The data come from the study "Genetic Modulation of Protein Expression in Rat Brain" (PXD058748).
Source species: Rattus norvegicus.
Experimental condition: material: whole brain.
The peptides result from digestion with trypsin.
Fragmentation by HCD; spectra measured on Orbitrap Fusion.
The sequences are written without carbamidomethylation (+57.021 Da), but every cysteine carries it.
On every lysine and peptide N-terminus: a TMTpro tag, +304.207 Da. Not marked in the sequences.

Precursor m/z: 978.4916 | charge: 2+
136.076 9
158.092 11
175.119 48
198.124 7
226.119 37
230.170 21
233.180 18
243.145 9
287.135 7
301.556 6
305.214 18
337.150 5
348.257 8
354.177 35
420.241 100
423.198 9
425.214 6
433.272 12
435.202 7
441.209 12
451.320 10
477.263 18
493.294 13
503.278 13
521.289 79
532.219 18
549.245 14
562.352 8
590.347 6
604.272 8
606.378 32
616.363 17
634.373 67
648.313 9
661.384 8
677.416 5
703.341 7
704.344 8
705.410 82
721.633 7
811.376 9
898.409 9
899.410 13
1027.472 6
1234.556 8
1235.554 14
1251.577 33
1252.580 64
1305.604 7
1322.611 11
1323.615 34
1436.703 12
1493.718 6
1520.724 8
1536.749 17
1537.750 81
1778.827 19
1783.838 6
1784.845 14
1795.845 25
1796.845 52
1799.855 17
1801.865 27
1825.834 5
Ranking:
- DTIAPQQSYVNMER (confidence 99%)
Theoretical neutral mass: 1954.9743 Da | Error: -2.9 ppm | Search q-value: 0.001 | Protein match: Protein associated with LIN7 2, MAGUK p55 family member (Pals2, A0A0G2K4N7) | Position in protein: 211-224
Ions assigned: 175.119 -> y1+ | 435.202 -> y3+ | 549.245 -> y4+ | 648.313 -> y5+ | 811.376 -> y6+ | 898.409 -> y7+ | 1251.577 -> y10+ | 1322.611 -> y11+ | 1536.749 -> y13+ | 420.241 -> b1+ | 521.289 -> b2+ | 634.373 -> b3+ | 705.410 -> b4+ | 158.092 -> y1-NH3+ | 287.135 -> y2-NH3+ | 532.219 -> y4-NH3+ | 1234.556 -> y10-NH3+ | 503.278 -> b2-H2O+ | 616.363 -> b3-H2O+ | 493.294 -> a2+ | 606.378 -> a3+ | 677.416 -> a4+ | 198.124 -> int(PQ-CO) | 226.119 -> int(PQ) | 354.177 -> int(PQQ) | 425.214 -> int(APQQ) | 441.209 -> int(PQQS) | 604.272 -> int(PQQSY) | 703.341 -> int(PQQSYV) | 136.076 -> imm(Y) | 305.214 -> cleaved tag